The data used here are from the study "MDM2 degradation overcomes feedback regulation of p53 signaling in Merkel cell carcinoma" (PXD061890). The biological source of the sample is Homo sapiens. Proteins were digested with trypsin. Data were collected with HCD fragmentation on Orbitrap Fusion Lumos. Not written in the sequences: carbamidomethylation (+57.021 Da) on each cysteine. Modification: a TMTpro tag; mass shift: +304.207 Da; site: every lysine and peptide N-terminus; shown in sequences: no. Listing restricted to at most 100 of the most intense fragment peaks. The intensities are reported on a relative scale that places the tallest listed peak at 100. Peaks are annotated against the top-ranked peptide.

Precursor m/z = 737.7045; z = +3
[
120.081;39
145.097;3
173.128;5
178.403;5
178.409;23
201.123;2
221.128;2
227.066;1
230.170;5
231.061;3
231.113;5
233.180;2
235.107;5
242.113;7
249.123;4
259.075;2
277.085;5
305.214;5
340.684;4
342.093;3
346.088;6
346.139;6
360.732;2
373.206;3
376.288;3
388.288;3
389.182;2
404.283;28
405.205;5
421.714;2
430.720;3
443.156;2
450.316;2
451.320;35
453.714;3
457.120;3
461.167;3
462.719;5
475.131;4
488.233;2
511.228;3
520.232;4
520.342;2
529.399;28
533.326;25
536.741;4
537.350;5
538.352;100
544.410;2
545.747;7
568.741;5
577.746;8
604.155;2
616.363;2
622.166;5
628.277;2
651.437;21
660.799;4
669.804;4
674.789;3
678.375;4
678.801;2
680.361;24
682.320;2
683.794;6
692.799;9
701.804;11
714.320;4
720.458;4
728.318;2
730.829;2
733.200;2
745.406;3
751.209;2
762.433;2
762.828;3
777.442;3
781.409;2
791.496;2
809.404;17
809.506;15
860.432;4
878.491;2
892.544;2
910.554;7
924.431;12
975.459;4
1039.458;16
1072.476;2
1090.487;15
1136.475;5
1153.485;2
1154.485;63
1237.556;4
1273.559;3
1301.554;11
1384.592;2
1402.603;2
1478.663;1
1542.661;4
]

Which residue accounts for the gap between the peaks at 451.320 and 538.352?
The residue matching the gap of 87.032 is serine (S), residue mass 87.032.

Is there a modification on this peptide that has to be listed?
Yes. Present: oxidation on M3.

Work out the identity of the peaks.
451.32 = y1 +K | 538.35 = y2 +S | 651.44 = y3 +L | 809.51 = y5 +AS | 910.55 = y6 +T | 404.28 = b1 +V | 533.33 = b2 +E | 680.36 = b3 +M[+15.9949] | 809.40 = b4 +E | 924.43 = b5 +D | 1039.46 = b6 +D | 1154.49 = b7 +D | 1301.55 = b8 +F | 1402.60 = b9 +T | 520.34 = y2-H2O | 720.46 = y4-H2O | 360.73 = y4-H2O^2+ | 791.50 = y5-H2O | 892.54 = y6-H2O | 616.36 = b3-CH4SO | 745.41 = b4-CH4SO | 860.43 = b5-CH4SO | 975.46 = b6-CH4SO | 1090.49 = b7-CH4SO | 1136.48 = b7-H2O | 1237.56 = b8-CH4SO | 1384.59 = b9-H2O | 1542.66 = b11-H2O | 376.29 = a1 | 781.41 = a4 | 1273.56 = a8 | 173.13 = internal-SL-CO | 201.12 = internal-SL | 221.13 = internal-FT-CO | 231.06 = internal-DD | 231.11 = internal-FT-H2O | 249.12 = internal-FT | 259.08 = internal-EM[+15.9949]-H2O | 277.09 = internal-EM[+15.9949] | 346.09 = internal-DDD | 373.21 = internal-TASL | 475.13 = internal-EDDD | 120.08 = imm F | 305.21 = cleaved tag

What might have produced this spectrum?
VEM[+15.9949]EDDDFTASLSK 99%

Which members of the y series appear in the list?
y1, y2, y3, y5 and y6.

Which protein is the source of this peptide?
Voltage-dependent calcium channel subunit alpha-2/delta-1 (CACNA2D1, P54289), residues 958 to 971.

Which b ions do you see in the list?
b1, b2, b3, b4, b5, b6, b7, b8 and b9.